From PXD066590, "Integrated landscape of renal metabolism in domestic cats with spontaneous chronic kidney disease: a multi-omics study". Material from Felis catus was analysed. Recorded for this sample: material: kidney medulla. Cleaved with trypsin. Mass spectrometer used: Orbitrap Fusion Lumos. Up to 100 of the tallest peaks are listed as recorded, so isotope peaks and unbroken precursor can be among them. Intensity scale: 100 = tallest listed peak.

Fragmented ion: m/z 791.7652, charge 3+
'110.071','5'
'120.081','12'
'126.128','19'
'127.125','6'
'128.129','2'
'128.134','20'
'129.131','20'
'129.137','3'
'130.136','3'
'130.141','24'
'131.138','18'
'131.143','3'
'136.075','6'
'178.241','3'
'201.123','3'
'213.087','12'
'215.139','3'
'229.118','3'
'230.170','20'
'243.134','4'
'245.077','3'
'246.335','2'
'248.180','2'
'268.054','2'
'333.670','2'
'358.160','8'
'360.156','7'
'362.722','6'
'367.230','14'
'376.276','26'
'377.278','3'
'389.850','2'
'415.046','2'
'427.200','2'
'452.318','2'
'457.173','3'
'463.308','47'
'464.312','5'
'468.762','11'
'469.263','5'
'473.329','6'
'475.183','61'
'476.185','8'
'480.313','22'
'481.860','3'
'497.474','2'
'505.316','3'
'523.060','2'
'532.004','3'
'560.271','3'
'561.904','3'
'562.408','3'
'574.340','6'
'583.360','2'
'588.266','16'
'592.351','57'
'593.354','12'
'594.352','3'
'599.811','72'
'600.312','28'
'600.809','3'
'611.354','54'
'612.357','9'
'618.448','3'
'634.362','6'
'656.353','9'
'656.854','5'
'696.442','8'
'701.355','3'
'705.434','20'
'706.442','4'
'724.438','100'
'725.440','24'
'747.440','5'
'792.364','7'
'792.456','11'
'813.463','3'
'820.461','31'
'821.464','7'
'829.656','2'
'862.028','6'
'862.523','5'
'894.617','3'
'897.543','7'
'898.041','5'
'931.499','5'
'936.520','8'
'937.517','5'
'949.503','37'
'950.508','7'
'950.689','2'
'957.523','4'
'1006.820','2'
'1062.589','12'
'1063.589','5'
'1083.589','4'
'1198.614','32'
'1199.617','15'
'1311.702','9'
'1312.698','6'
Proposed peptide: [+229.1629]-HLMLPDFDLLEDIESK[+229.1629]
Match confidence: 0.99
Modified residues: a TMT 6/10/11-plex tag on the N-terminus and a TMT 6/10/11-plex tag on K16 | Chemical formula: C102[13C]8H175N21[15N]2O32S | Monoisotopic mass: 2372.2703 Da | Precursor mass error: +1.4 ppm | Intensity explained: 89% | Bond coverage: 14 of 15 | Source protein: X-ray repair cross-complementing protein 5 (XRCC5, A0ABI7YKN4) | Position in protein: 82-97 | Species: Felis catus | Precursor neutral mass: 2372.274 Da
Annotation: y1 376.28, y2 463.31, y3 592.35, y4 705.43, y5 820.46, y6 949.50, y7 1062.59, b1 367.23, b2 480.31, b3 611.35, b4 724.44, b4++ 362.72, b6 936.52, b6++ 468.76, b7 1083.59, b8 1198.61, b8++ 599.81, b9 1311.70, b9++ 656.35, y3-H2O 574.34, y6-H2O 931.50, a2 452.32, a3 583.36, a4 696.44, internal-DL-CO 201.12, internal-PD 213.09, internal-LE-CO 215.14, internal-DL 229.12, internal-LE 243.13, internal-ED 245.08, internal-LED 358.16, internal-PDF 360.16, internal-PDFD 475.18, internal-PDFDL 588.27, internal-PDFDLL 701.36, immonium H 110.07, immonium F 120.08, tag ion 230.17, reporter ion 126.13, reporter ion 127.13, reporter ion 128.13, reporter ion 128.13, reporter ion 129.13, reporter ion 129.14, reporter ion 130.14, reporter ion 130.14, reporter ion 131.14, reporter ion 131.14, y1 M+1 377.28, y2 M+1 464.31, b6++ M+1 469.26, internal-PDFD M+1 476.19, y3 M+1 593.35, y3 M+2 594.35, b8++ M+1 600.31, b8++ M+2 600.81, b3 M+1 612.36, b9++ M+1 656.85, y4 M+1 706.44, b4 M+1 725.44, y5 M+1 821.46, b6 M+1 937.52, y6 M+1 950.51, y7 M+1 1063.59, b8 M+1 1199.62, b9 M+1 1312.70